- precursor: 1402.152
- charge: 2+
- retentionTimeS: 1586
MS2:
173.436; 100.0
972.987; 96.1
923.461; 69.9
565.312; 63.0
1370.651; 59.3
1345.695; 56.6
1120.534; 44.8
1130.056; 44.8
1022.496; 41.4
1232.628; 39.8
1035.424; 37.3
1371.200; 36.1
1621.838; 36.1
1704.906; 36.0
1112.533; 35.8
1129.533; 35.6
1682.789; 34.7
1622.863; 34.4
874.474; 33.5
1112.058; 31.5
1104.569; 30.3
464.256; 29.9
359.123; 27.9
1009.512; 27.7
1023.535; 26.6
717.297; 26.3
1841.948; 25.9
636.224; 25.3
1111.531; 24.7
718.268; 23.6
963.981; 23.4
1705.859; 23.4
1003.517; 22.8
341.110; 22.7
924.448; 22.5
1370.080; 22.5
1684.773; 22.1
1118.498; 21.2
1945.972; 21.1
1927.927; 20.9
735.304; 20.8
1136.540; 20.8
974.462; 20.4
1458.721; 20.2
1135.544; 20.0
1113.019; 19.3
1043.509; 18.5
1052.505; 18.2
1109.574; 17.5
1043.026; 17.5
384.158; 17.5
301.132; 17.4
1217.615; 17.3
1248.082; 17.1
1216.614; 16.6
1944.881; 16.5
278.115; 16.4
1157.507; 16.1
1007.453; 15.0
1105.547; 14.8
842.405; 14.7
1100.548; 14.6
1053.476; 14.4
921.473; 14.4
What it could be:
#1 EDNYNVYHM[Oxidation]YIIQTENRNELTK - 99%
Formula: C121H183N33O42S
Explained intensity: 24%
Cleavages seen: 11 of 21
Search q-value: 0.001
From protein: DegT/DnrJ/EryC1/StrS aminotransferase family protein (degT, D5RFH1)
Protein's organism: Fusobacterium nucleatum
Neutral mass: 2802.289 Da
Labelled peaks: 874.474 -> y7, 1003.517 -> y8, 1104.569 -> y9, 1232.628 -> y10, 1345.695 -> y11, 1621.838 -> y13, 359.123 -> b3, 636.224 -> b5, 735.304 -> b6, 1035.424 -> b8, 1157.507 -> b18++, 1841.948 -> y15-CH4SO, 341.110 -> b3-H2O, 717.297 -> b6-H2O, 718.268 -> b6-NH3

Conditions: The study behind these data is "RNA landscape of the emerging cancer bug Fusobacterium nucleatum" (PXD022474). Source organism: Fusobacterium nucleatum subsp. nucleatum ATCC 23726. The sample: strain: ATCC 23726. Digestion enzyme: trypsin. Instrument used: Orbitrap Fusion. Fragmentation used: HCD.